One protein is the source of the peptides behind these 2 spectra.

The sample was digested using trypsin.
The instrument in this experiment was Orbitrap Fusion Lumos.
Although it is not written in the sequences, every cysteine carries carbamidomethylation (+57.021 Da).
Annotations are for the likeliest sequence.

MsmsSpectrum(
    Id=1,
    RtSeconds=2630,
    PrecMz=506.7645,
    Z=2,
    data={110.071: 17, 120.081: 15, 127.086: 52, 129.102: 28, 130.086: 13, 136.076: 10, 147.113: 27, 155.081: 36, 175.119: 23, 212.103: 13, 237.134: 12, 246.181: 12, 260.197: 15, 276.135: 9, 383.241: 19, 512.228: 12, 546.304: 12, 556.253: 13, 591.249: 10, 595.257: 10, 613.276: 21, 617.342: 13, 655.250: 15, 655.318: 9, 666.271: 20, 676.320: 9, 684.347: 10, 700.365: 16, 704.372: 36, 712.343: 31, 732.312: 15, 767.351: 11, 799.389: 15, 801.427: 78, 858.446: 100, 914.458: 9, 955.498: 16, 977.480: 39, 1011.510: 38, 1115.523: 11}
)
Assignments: 147.113 y1; 246.181 y2; 383.241 y3; 546.304 y4; 617.342 y5; 704.372 y6; 801.427 y7; 858.446 y8; 955.498 y9; 155.081 b2; 212.103 b3; 767.351 b8; 129.102 y1-H2O; 130.086 y1-NH3; 127.086 a2; 237.134 internal-HV; 556.253 internal-PSAYH; 655.318 internal-PSAYHV; 110.071 immonium H; 136.076 immonium Y
Hits:
1) GPGPSAYHVK: high, 99%

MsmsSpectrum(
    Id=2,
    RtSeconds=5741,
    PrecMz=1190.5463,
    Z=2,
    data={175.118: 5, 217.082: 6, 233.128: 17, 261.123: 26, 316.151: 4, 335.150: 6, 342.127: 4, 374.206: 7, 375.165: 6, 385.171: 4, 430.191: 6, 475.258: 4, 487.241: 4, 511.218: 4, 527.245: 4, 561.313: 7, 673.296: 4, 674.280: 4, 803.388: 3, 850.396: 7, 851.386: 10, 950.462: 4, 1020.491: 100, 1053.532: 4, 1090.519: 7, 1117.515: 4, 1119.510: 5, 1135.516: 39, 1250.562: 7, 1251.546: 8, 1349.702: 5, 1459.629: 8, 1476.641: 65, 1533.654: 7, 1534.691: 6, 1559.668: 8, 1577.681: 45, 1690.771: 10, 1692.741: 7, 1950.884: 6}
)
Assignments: 175.118 y1; 335.150 y2; 561.313 y4; 850.396 y6; 1020.491 y8; 1135.516 y9; 1250.562 y10; 1476.641 y12; 1577.681 y13; 1690.771 y14; 1950.884 y16; 217.082 b2; 316.151 b3; 430.191 b4; 527.245 b5; 803.388 b7; 1117.515 y9-H2O; 1459.629 y12-NH3; 1559.668 y13-H2O; 233.128 internal-PY-CO; 261.123 internal-PY; 342.127 internal-PED; 374.206 internal-PYI; 375.165 internal-NPY
Hits:
1) TDVNPYITPEDN[Deamidated]AVCELICR: high, 99%

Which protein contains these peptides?
Outer dense fiber protein 3 (g.15499, A0A1B6GHM7, Cuerna arida).

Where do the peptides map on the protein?
GPGPSAYHVK (15-24), TDVNPYITPEDNAVCELICR (110-129).

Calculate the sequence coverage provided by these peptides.
Covered residues: 30/131 (23%).